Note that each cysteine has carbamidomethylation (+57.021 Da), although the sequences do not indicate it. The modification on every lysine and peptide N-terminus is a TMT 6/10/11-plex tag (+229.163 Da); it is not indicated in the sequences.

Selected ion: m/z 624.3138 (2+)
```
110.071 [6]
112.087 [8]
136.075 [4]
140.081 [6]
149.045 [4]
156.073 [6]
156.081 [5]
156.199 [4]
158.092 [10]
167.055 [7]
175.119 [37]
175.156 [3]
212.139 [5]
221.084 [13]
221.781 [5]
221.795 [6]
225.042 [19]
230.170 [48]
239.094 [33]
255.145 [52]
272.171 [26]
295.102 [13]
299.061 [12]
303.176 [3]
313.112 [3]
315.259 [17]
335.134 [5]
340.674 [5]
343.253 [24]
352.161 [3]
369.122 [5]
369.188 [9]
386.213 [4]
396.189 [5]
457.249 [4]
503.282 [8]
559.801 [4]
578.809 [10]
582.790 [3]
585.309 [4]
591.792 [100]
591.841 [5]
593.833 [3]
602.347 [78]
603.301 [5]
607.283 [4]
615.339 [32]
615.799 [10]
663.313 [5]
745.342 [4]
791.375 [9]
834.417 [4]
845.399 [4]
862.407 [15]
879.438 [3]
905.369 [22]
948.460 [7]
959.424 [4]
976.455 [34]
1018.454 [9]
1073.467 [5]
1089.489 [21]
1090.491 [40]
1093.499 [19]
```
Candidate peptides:
1) LCCQANPR - secure
Mods: only the fixed ones
Elemental formula: C47[13C]4H87N16[15N]O15S2
Monoisotopic mass: 1246.6114 Da
Mass error: +1.4 ppm
Bond coverage: 7 of 7
Source protein: ABC transporter ATP-binding protein (DQK91_11760, A0A6P1ZJG6)
Protein's organism: Oceanidesulfovibrio marinus
Observed mass: 1246.613 Da
Peptide ends: one end was not made by the enzyme
Stretches of unproven order: none
Marked peaks:
* 112.087 = R-NH3 immonium
* 158.092 = y1-NH3
* 175.119 = y1
* 230.170 = tag ion
* 255.145 = y2-NH3
* 272.171 = y2
* 315.259 = a1
* 343.253 = b1
* 369.188 = y3-NH3
* 386.213 = y3
* 457.249 = y4
* 503.282 = b2
* 585.309 = y5
* 615.799 = prec-NH3++
* 663.313 = b3
* 745.342 = y6
* 791.375 = b4
* 834.417 = a5
* 862.407 = b5
* 905.369 = y7
* 948.460 = a6
* 959.424 = b6-NH3
* 976.455 = b6

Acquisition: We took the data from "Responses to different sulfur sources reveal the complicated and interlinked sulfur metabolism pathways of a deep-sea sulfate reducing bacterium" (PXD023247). Sample: Oceanidesulfovibrio marinus. The peptides result from digestion with trypsin. Recorded with HCD fragmentation (instrument: Q Exactive Plus).